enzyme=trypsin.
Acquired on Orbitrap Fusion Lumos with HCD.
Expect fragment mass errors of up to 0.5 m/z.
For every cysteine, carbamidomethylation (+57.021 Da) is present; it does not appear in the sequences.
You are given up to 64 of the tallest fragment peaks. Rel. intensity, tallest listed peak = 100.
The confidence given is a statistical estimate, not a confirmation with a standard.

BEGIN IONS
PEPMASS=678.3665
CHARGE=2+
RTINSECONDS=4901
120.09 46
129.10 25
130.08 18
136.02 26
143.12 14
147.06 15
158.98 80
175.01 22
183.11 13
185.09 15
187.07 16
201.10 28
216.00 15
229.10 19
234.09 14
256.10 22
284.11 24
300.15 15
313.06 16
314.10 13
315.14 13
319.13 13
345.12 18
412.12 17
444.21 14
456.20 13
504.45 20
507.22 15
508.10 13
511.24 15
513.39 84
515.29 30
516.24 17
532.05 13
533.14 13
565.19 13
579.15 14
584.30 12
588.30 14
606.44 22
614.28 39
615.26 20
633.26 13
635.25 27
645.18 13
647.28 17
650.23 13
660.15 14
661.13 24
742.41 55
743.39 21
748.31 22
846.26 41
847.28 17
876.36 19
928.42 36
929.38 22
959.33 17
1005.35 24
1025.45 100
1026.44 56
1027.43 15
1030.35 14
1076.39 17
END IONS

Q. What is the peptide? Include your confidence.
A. GSWPWQVAVGLR
Confidence: 99%
Runners-up: n/a

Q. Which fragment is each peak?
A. y(9) (1025.45), y(9)++ (513.39), immonium W (158.98), y(9) isotope (1026.44), y(7) (742.41), y(6) or b(5) (614.28), y(8) (928.42), y(5) (515.29), y(1) (175.01), y(8) isotope (929.38), y(10)++ (606.44), y(7) isotope (743.39), y(3) (345.12), b(3)-H2O (313.06), y(4) (444.21)

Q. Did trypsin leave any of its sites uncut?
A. None were missed.

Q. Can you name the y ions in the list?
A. y1, y3, y4, y5, y7, y8, y9 and y10.

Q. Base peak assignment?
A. Assignment for m/z 1025.45: y(9), i.e. the last 9 residues (PWQVAVGLR), charge 1+.

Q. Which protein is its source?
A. Peptidase S1 domain-containing protein (A0A913XZE8), residues 42 to 53.